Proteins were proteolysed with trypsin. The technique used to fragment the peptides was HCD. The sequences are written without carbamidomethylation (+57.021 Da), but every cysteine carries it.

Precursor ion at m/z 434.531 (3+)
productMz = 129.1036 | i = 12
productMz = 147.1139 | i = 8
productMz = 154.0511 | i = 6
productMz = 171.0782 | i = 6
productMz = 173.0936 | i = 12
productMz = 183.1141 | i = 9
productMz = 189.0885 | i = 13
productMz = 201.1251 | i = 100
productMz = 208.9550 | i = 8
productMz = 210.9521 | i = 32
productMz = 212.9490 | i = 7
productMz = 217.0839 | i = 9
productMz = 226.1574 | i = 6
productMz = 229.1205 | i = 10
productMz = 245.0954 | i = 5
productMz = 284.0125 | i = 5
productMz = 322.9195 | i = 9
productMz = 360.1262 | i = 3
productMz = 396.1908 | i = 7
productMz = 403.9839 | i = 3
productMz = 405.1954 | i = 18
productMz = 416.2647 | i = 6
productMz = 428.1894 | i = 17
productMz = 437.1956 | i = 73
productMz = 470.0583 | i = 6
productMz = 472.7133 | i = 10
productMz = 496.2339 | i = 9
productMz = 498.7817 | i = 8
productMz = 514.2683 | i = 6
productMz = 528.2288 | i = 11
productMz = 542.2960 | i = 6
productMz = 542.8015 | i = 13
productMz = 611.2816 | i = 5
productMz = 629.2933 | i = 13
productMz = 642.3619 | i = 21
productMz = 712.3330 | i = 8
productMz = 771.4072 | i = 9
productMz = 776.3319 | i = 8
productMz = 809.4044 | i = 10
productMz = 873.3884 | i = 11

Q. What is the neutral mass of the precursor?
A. The m/z less the proton mass (1.00728), all multiplied by 3, is 1300.571 Da.

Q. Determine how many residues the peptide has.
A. Its length is 11 residues.

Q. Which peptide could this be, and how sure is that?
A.
1. DLEAPM(+15.99)DETHK (prob. 99%)

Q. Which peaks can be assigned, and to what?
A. y1-H2O 129.1036, y1 147.1139, a2 201.1251, b2 229.1205, int. PM(+15.99) 245.0954, int. PM(+15.99)D 360.1262, y10+++ 396.1908, y7-CH4SO++ 405.1954, y7-H2O++ 428.1894, y7++ 437.1956, y8++ 472.7133, y4 514.2683, y9-H2O++ 528.2288, y5-H2O 611.2816, y5 629.2933, y6-CH4SO 712.3330, y6 776.3319, y7 873.3884